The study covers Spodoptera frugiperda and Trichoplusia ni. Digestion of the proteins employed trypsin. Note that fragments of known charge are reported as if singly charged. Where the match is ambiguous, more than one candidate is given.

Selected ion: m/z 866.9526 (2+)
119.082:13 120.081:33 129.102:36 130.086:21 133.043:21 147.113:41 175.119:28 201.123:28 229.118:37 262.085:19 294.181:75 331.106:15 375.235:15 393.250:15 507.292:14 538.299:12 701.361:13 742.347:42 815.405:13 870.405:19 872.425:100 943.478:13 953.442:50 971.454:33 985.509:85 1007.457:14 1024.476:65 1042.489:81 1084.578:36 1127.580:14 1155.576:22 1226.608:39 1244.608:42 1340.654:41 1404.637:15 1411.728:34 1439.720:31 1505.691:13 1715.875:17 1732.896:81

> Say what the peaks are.
- 147.113: y1
- 294.181: y2
- 393.250: y3
- 507.292: y4
- 742.347: b6
- 870.405: b8
- 971.454: b9
- 1042.489: b10
- 1155.576: b11
- 1226.608: b12
- 1340.654: b13
- 1439.720: b14
- 129.102: y1-H2O
- 130.086: y1-NH3
- 953.442: b9-H2O
- 1024.476: b10-H2O
- 1127.580: a11
- 1411.728: a14
- 1732.896: prec
- 120.081: imm(F)

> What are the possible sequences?
NRLENDGATALANVFK
Estimated probability: 99%

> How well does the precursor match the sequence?
Since the calculated m/z is 866.9525, the error works out to +0.1 ppm.

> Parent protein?
SFRICE_017331 (SFRICE_017331, A0A2H1VYE5, Spodoptera frugiperda), residues 360 to 375 (other genes whose proteins hold it: 2).

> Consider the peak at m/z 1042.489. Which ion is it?
The peak at m/z 1042.489 comes from b10, that is, the first 10 residues (NRLENDGATA), charge 1+.